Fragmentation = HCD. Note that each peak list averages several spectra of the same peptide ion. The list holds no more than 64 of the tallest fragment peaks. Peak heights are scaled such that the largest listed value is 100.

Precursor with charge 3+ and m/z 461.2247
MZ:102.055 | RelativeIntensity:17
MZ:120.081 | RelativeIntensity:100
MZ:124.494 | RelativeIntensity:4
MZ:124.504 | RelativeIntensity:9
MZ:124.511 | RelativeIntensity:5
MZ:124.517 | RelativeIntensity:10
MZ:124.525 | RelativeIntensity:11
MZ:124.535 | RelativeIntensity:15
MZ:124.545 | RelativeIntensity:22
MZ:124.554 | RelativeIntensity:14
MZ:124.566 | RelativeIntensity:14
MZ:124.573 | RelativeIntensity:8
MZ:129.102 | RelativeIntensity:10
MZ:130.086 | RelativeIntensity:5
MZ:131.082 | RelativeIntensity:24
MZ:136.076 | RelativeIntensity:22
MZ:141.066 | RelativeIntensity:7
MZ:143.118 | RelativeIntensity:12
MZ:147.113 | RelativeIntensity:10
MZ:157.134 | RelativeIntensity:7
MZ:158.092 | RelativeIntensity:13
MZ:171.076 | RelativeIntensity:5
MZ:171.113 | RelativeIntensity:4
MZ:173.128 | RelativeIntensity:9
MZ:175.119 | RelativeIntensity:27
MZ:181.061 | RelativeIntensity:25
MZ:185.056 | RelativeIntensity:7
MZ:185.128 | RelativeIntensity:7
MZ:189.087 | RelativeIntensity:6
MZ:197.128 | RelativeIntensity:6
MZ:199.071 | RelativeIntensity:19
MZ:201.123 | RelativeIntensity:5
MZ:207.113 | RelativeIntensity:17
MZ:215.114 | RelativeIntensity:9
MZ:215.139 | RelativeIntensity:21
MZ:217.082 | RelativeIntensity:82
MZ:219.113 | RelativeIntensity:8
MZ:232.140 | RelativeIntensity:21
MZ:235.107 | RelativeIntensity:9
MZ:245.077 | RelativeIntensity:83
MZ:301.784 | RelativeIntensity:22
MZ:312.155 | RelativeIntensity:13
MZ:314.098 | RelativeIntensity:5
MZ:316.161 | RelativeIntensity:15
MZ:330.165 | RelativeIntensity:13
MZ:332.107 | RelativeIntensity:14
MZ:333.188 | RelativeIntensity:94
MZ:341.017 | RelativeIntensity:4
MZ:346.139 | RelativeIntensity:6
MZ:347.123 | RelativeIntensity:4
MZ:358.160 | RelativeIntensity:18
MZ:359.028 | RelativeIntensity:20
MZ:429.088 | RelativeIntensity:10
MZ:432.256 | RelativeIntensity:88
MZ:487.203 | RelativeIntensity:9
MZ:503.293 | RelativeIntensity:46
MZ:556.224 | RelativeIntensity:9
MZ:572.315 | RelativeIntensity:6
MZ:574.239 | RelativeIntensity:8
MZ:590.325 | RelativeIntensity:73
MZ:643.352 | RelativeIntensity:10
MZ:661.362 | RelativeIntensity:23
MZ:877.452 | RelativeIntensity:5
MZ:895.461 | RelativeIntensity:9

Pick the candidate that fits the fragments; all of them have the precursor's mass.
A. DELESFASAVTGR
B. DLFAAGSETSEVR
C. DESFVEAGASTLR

A: DELESFASAVTGR. Ion matches (b and y): 12 for A, 1 for B and 3 for C.

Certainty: 99%
Fragment assignments:
| m/z | ion |
|---|---|
| 102.055 | immonium E |
| 120.081 | immonium F |
| 143.118 | int. AV-CO |
| 158.092 | y1-NH3+ |
| 171.113 | int. AV |
| 173.128 | int. VT-CO |
| 175.119 | y1+ |
| 201.123 | int. VT |
| 207.113 | int. SF-CO |
| 215.114 | y2-NH3+ |
| 217.082 | a2+ |
| 219.113 | int. FA |
| 232.140 | y2+ |
| 235.107 | int. SF |
| 245.077 | b2+ |
| 316.161 | y3-NH3+ |
| 330.165 | a3+ |
| 333.188 | y3+ |
| 358.160 | b3+ |
| 432.256 | y4+ |
| 487.203 | b4+ |
| 503.293 | y5+ |
| 556.224 | b5-H2O+ |
| 572.315 | y6-H2O+ |
| 574.239 | b5+ |
| 590.325 | y6+ |
| 643.352 | y7-H2O+ |
| 661.362 | y7+ |
| 877.452 | y9-H2O+ |
| 895.461 | y9+ |